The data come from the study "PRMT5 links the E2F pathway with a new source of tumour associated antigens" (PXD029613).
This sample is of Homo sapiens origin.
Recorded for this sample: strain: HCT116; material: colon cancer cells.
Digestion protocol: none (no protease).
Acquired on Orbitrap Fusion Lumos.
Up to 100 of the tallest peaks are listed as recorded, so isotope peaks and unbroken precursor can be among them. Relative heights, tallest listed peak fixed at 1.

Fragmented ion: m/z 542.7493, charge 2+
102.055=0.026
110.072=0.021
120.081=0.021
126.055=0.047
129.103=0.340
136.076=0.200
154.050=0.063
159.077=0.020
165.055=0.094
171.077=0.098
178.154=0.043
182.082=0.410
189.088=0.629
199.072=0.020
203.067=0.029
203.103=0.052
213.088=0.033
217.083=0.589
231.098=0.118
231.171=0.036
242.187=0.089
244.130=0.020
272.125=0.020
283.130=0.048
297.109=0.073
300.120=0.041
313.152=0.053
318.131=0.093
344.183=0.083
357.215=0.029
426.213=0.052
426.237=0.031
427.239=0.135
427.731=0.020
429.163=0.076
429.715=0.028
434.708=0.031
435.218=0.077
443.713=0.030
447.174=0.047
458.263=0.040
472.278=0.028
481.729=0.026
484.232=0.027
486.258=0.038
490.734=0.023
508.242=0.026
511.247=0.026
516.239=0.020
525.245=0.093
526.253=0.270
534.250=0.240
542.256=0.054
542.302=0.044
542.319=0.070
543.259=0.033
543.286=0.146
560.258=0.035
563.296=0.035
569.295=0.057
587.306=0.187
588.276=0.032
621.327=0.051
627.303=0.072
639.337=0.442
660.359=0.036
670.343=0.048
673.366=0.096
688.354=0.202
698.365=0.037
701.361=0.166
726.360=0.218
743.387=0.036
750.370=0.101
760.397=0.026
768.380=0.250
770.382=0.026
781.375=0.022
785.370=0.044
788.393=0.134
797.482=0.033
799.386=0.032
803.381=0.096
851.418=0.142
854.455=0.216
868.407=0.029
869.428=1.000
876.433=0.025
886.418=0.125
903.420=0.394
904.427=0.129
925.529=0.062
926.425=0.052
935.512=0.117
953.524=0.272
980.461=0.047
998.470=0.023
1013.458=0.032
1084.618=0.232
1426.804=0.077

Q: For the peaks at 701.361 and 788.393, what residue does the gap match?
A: The spacing comes out at 87.032. That corresponds to serine (S), residue mass 87.032.

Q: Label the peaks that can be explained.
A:
immonium Y: 136.076
b2: 159.077
y1: 182.082
y2: 297.109
b6: 588.276
a7: 673.366
b7: 701.361
a8: 760.397
b8-H2O: 770.382
b8: 788.393
b9: 903.420
y8: 926.425
y9: 1013.458

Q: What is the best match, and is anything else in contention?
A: ASDRTGLSDY, 99%
Likely co-fragmented peptide: SETELKDTY, charge 2, m/z 543.25; its peaks: b2 217.083, y2 283.130, b3 318.131, b4 447.174, y4 526.253, b5 560.258, y5 639.337, b6 688.354, y6 768.380, b7 803.381, y7 869.428, b8 904.427, y8 998.470